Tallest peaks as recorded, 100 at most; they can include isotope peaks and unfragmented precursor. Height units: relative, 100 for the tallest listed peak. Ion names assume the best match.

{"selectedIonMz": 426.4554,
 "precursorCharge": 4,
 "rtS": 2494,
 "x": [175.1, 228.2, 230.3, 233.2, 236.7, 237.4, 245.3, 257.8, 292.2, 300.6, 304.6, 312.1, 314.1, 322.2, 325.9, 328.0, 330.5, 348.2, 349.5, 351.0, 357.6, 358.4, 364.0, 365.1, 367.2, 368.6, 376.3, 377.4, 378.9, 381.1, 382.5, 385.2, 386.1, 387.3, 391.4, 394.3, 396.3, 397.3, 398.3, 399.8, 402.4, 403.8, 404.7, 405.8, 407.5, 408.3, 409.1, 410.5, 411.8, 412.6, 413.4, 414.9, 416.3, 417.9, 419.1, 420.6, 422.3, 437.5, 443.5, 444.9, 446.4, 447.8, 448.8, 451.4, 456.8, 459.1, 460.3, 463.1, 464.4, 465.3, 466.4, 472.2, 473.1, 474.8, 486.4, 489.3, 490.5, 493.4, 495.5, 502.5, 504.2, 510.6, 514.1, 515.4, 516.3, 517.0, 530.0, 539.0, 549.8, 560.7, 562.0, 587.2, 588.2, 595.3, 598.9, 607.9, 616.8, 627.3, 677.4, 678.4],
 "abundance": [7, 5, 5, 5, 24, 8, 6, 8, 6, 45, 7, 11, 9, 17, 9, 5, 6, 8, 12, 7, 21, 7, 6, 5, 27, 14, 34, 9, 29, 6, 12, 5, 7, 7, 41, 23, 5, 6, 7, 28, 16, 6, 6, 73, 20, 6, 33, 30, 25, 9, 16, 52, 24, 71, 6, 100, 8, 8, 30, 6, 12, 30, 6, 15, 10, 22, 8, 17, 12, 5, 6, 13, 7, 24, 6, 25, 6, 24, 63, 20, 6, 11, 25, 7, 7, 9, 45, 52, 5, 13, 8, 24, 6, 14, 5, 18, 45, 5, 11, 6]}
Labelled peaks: 175.1 -> y1, 312.1 -> y2, 472.2 -> y3, 587.2 -> y4, 394.3 -> y6 2+, 539.0 -> y8 2+, 595.3 -> y9 2+, 367.2 -> b1, 514.1 -> b2, 627.3 -> b3, 378.9 -> b4 2+, 502.5 -> b6 2+, 616.8 -> b8 2+, 588.2 -> y4 M+1
Ranked matches:
1. [TMT6plex]-HFIEC[Carbamidomethyl]SLDC[Carbamidomethyl]HR (secure, 99%)
Modified residues: a TMT 6/10/11-plex tag on the N-terminus, carbamidomethylation on C5 and carbamidomethylation on C9
Bond coverage: 10 of 10
Measured neutral mass: 1701.792 Da
Order not shown by the fragments: none

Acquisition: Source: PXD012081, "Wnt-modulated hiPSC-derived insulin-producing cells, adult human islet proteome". Sample from Homo sapiens. Sample conditions: run type: fraction series; material: hiPSC-derived pancreatic endocrine cells and adult pancreatic islets (mixed in TMT pool); extract: basic pH reversed-phase peptide fraction. Cleavage enzyme: trypsin. Which instrument and fragmentation? Orbitrap Fusion and CID. Expect fragment mass errors of up to 0.5 m/z.